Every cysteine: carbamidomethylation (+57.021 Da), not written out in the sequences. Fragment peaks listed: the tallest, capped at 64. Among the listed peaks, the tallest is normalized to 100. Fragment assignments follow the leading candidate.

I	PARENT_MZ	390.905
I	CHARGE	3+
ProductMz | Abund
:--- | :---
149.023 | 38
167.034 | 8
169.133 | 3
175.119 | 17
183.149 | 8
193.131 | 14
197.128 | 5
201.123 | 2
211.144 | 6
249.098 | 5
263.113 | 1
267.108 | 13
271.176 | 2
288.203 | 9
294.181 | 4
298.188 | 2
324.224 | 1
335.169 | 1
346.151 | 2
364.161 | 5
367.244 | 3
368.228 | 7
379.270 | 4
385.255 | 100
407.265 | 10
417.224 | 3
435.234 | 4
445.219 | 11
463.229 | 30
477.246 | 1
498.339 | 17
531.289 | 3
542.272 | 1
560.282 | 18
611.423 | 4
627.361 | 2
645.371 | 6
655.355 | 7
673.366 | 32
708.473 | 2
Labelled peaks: 175.12 [y1] | 288.20 [y2] | 385.26 [y3] | 193.13 [y3++] | 498.34 [y4] | 611.42 [y5] | 708.47 [y6] | 267.11 [b2] | 364.16 [b3] | 463.23 [b4] | 560.28 [b5] | 673.37 [b6] | 271.18 [y2-NH3] | 367.24 [y3-H2O] | 368.23 [y3-NH3] | 249.10 [b2-H2O] | 346.15 [b3-H2O] | 445.22 [b4-H2O] | 542.27 [b5-H2O] | 655.36 [b6-H2O] | 435.23 [a4] | 645.37 [a6] | 169.13 [int. PV-CO] | 183.15 [int. PL-CO] | 197.13 [int. PV] | 211.14 [int. PL] | 294.18 [int. PVP] | 407.27 [int. PVPL]
Peptide: EHPVPLLPIR (0.99)
Modified residues: none | Calculated mass: 1169.6921 Da | Cleavages seen: 8 of 9 | Taxon: Homo sapiens | Residues the ladder does not order: E1-H2

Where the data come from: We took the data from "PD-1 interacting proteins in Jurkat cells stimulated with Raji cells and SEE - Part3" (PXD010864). Sampled organism(s): Homo sapiens. Conditions of this sample: strain: Jurkat T cells with Raji B cells; material: cell lysate; extract: Strep-Tactin affinity purification of PD-1 complexes. The peptides come from proteins digested with trypsin. Spectrometer: Orbitrap Fusion Lumos. Fragment m/z values are singly charged equivalents where a charge could be assigned, and as recorded otherwise.